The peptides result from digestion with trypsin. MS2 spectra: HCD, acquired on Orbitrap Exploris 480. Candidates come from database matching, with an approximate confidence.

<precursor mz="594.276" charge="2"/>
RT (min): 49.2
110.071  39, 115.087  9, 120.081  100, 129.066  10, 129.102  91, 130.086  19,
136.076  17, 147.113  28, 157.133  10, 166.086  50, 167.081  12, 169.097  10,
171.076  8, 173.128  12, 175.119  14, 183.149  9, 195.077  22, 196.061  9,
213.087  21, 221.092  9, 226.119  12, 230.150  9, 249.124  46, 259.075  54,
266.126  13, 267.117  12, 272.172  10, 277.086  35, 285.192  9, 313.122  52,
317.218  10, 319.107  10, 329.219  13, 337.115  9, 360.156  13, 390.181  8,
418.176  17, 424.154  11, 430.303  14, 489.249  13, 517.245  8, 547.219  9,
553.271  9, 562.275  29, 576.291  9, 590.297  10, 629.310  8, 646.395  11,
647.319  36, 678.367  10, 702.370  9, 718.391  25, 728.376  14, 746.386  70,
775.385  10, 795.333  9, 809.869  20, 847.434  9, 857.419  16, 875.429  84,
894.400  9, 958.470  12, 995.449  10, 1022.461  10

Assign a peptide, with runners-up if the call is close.
KTVC[Carbamidomethyl]TGVEM[Oxidation]F (0.99)

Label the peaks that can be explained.
imm F at 120.081 | y1 at 166.086 | b2 at 230.150 | y2-CH4SO at 249.124 | y2 at 313.122 | int(C[Carbamidomethyl]TG) at 319.107 | b3 at 329.219 | int(VC[Carbamidomethyl]TG) at 418.176 | y3-H2O at 424.154 | b4 at 489.249 | prec-CH4SO^2 at 562.275 | b5 at 590.297 | b6-H2O at 629.310 | b6 at 647.319 | a7 at 718.391 | b7-H2O at 728.376 | b7 at 746.386 | y7-CH4SO at 795.333 | a8 at 847.434 | b8-H2O at 857.419 | b8 at 875.429 | y8-CH4SO at 894.400 | b9-CH4SO at 958.470 | y9-CH4SO at 995.449 | b9 at 1022.461

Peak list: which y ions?
y1 and y2.

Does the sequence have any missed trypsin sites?
Yes: after K1 (1 in all).